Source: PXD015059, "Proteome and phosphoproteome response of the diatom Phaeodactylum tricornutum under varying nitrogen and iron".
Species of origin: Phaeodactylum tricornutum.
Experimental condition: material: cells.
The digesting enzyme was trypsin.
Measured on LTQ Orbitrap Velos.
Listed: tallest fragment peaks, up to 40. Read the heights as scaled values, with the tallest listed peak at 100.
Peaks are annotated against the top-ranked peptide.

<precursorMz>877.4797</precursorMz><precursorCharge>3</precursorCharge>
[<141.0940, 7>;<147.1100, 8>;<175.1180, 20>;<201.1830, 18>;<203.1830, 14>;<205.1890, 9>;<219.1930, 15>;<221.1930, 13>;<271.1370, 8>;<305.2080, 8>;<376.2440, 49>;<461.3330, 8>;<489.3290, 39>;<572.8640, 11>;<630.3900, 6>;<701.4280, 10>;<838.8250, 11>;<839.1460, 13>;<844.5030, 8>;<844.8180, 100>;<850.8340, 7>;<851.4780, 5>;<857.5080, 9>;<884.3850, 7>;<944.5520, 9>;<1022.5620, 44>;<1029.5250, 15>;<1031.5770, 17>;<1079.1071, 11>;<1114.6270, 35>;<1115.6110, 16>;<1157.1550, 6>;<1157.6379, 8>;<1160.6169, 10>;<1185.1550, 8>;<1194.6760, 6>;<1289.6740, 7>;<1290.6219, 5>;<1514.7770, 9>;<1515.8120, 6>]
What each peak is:
m/z 175.12: y1
m/z 630.39: y6
m/z 701.43: y7
m/z 857.51: y9
m/z 944.55: y10
m/z 1031.58: y11
m/z 1160.62: y12
m/z 1289.67: y13
m/z 376.24: b1
m/z 489.33: b2
m/z 1514.78: y16-H3PO4
m/z 1022.56: y18-H3PO4^2
m/z 1079.11: y19-H3PO4^2
m/z 572.86: b6-H3PO4^2
m/z 461.33: a2
m/z 844.82: parent-H3PO4^3
m/z 305.21: whole tag
Candidate: [iTRAQ8plex]-ALPK[iTRAQ8plex]GS[Phospho]VEESSGVASIAAIR, 0.99
Modified residues: an iTRAQ 8-plex tag on the N-terminus, an iTRAQ 8-plex tag on K4 and phosphorylation on S6
Monoisotopic mass: 2629.4302 Da
Bond coverage: 10 of 19
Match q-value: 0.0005
Protein: GABAR1 G protein-coupled GABA receptor (PHATRDRAFT_bd1756, B7S4E7)
Observed mass: 2629.417 Da
Order taken from the database: P3-V7, G12-V13, S15-I19